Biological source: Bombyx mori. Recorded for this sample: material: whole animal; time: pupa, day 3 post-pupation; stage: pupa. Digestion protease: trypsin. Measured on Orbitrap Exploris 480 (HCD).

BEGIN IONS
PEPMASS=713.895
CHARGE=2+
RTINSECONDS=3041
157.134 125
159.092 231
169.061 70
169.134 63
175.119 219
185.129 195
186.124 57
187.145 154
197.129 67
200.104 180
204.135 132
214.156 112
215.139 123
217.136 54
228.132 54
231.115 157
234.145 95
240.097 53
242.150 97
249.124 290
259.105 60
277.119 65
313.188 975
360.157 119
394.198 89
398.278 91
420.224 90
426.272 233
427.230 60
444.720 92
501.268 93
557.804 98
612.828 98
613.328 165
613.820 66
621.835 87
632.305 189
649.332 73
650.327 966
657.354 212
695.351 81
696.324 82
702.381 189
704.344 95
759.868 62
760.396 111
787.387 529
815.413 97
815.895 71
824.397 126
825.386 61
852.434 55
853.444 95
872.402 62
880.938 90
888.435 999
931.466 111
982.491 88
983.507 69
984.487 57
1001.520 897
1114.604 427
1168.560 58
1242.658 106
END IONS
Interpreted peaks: 175.119 is y(1) +R, 650.327 is y(5), 787.387 is y(6) +H, 394.198 is y(6)^2, 888.435 is y(7) +T, 444.720 is y(7)^2, 1001.520 is y(8) +I, 501.268 is y(8)^2, 1114.604 is y(9) +I, 557.804 is y(9)^2, 1242.658 is y(10) +Q, 621.835 is y(10)^2, 657.354 is y(11)^2 +A, 185.129 is b(2) +IA, 313.188 is b(3) +Q, 426.272 is b(4) +I, 983.507 is y(8)-18, 984.487 is y(8)-17, 612.828 is y(10)-18^2, 157.134 is a(2), 398.278 is a(4), 187.145 is internal IT-28, 197.129 is internal IT-18, 200.104 is internal AQ, 214.156 is internal QI-28, 215.139 is internal IT, 242.150 is internal QI
Match: IAQIITHPNYTR
Confidence in the match: very strong
Modified residues: none | Formula: C64H103N19O18 | Explained intensity: 67% | Protein: trypsin (A0A8R2QYS1) | Location: 191-202 | Order taken from the database: P8-T11